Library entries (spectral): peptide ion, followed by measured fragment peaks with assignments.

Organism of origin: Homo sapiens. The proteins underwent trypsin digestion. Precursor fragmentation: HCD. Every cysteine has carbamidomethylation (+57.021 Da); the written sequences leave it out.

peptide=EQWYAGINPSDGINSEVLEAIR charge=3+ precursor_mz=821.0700
175.119 38 y(1)
185.165 16 VL-CO internal
201.123 8
211.144 8
213.160 14 VL internal
228.134 15 IN internal
240.098 14 b(2)-H2O
258.108 26 b(2)
286.140 13 DGI internal
288.202 13 y(2)
300.156 8
302.641 20
304.128 18
357.138 12 PSDG internal
359.240 22 y(3)
414.271 52
423.162 24
426.178 37 b(3)-H2O
441.170 14
488.288 24 y(4)
545.311 17
584.268 14 PSDGIN internal
589.239 19 b(4)-H2O
601.371 35 y(5)
621.331 20
639.342 16
673.369 8
700.439 37 y(6)
717.304 18 b(6)-H2O
735.310 13 b(6)
748.356 21
750.387 17 y(14)^2
750.888 21 y(14)^2 isotope
766.365 8
793.374 21
794.366 15
829.479 34 y(7)
848.390 22 b(7)
863.384 22
904.481 8
906.495 19
916.511 41 y(8)
957.516 37
962.435 14 b(8)
963.506 18
1010.451 41
1012.524 8 y(9)-H2O
1013.517 24 y(9)-NH3
1030.554 100 y(9)
1050.545 8
1053.540 49
1086.556 35
1157.507 30
1187.594 18
1200.656 29 y(11)
1201.631 24
1247.645 12
1256.666 23
1300.673 7
1315.673 21 y(12)
1320.572 18
1373.643 17
1499.750 20 y(14)
1557.771 12
Confidence in the match: 0.99

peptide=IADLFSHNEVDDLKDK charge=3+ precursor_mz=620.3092
110.072 6 Imm-H
120.081 20 Imm-F
129.066 5
129.103 28 y(1)-H2O
130.087 6 y(1)-NH3
136.076 22
143.118 12
147.113 12 y(1)
157.134 53 a(2)
171.077 17
175.119 18
185.129 41 b(2)
189.087 22
201.123 16
216.098 20
217.082 47
229.118 10
244.130 6 y(2)-H2O
262.140 20 y(2)
286.103 6
300.157 29 b(3)
303.129 6
304.113 6
322.188 5
331.125 17
390.236 11 y(3)
409.220 25
414.163 6
480.257 100
503.319 16 y(4)
529.192 11
547.200 12
579.327 78
606.798 15 y(10)^2
610.793 5
611.299 12
617.291 6
618.346 12 y(5)
642.276 5
650.314 26 y(11)^2
673.860 12
692.411 45
715.346 6
721.455 10
723.843 22 y(12)^2
724.348 30 y(12)^2 isotope
728.422 6
733.369 15 y(6)
753.343 5
780.393 17 y(13)^2
807.439 85
828.902 5 y(14)-H2O^2
829.398 19 y(14)-NH3^2
837.903 88 y(14)^2
864.416 12 y(15)-H2O^2
873.423 61 y(15)^2
873.923 72 y(15)^2 isotope
935.498 19
961.483 5 y(8)
1022.525 46
1027.501 5
1075.530 14 y(9)
1243.526 5
1299.601 5
Confidence in the match: 0.99